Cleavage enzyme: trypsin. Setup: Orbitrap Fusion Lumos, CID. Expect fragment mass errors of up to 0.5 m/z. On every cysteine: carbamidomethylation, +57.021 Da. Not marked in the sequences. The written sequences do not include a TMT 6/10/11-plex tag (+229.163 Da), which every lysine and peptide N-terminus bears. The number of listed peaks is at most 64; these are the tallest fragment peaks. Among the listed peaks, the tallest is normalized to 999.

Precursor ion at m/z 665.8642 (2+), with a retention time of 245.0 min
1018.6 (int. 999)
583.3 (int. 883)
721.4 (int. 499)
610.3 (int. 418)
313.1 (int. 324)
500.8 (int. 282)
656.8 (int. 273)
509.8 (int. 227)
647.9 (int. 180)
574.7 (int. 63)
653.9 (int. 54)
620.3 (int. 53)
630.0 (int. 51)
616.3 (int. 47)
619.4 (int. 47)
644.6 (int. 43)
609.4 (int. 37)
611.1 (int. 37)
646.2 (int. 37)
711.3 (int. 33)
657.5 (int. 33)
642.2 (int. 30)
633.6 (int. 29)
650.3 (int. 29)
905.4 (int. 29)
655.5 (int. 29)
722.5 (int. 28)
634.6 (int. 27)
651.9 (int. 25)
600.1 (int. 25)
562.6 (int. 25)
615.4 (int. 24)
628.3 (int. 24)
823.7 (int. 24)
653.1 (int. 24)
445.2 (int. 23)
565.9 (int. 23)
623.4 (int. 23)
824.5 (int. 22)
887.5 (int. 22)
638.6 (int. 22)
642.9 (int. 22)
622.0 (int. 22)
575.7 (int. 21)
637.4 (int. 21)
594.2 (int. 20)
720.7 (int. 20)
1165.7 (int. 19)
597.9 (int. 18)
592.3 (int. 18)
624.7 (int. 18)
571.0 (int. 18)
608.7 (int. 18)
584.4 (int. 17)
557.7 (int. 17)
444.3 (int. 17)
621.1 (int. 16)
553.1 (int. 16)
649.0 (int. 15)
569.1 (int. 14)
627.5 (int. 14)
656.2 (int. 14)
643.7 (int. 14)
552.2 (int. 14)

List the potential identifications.
YNLTPSIFF, almost certain

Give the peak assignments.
[(313.1, "y2"), (610.3, "y5"), (711.3, "y6"), (620.3, "b3"), (721.4, "b4"), (905.4, "b6"), (1018.6, "b7"), (887.5, "b6-H2O"), (656.8, "prec-H2O^2"), (621.1, "b3 isotope"), (722.5, "b4 isotope")]

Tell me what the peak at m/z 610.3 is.
Peak m/z 610.3 -> y5: the last 5 residues (PSIFF), charge 1+.

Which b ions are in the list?
b3, b4, b6 and b7.

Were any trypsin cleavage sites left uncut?
Missed sites: 0.